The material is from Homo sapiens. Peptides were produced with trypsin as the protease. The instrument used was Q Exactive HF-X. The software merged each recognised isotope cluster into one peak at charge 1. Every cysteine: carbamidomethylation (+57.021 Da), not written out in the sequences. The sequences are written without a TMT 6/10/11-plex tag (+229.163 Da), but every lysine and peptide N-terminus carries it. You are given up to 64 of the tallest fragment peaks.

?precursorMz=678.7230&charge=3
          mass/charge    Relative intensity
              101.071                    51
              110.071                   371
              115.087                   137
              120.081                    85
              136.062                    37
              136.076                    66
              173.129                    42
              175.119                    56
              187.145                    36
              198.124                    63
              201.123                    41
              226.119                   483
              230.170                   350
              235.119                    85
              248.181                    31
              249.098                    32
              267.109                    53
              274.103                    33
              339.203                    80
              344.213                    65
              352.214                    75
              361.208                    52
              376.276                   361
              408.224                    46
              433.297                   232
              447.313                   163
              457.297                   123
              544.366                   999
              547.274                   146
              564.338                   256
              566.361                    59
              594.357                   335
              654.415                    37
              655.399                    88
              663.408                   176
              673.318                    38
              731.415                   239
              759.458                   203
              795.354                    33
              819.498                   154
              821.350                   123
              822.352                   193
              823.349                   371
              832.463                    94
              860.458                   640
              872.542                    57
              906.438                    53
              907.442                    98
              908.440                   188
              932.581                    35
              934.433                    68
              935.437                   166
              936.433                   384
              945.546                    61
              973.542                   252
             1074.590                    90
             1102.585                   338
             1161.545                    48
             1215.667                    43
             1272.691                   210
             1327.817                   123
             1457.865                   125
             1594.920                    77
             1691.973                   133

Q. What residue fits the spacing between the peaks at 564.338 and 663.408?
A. The spacing of 99.070 matches valine (V), whose residue mass is 99.068.

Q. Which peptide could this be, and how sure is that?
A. NLHHELELGVVMGK
Posterior probability: 0.99

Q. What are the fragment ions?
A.
376.276 y(1)
433.297 y(2)
564.338 y(3)
663.408 y(4)
819.498 y(6)
932.581 y(7)
344.213 b(1)
457.297 b(2)
594.357 b(3)
731.415 b(4)
860.458 b(5)
973.542 b(6)
1102.585 b(7)
1215.667 b(8)
1272.691 b(9)
566.361 a(3)
832.463 a(5)
945.546 a(6)
1074.590 a(7)
110.071 imm. H
230.170 tag ion

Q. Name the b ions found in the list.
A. b1, b2, b3, b4, b5, b6, b7, b8 and b9.

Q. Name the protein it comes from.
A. Oxaloacetate tautomerase FAHD1, mitochondrial (FAHD1, Q6P587), residues 64 to 77.

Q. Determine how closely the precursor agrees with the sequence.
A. -1.3 ppm, based on a calculated m/z of 678.7239.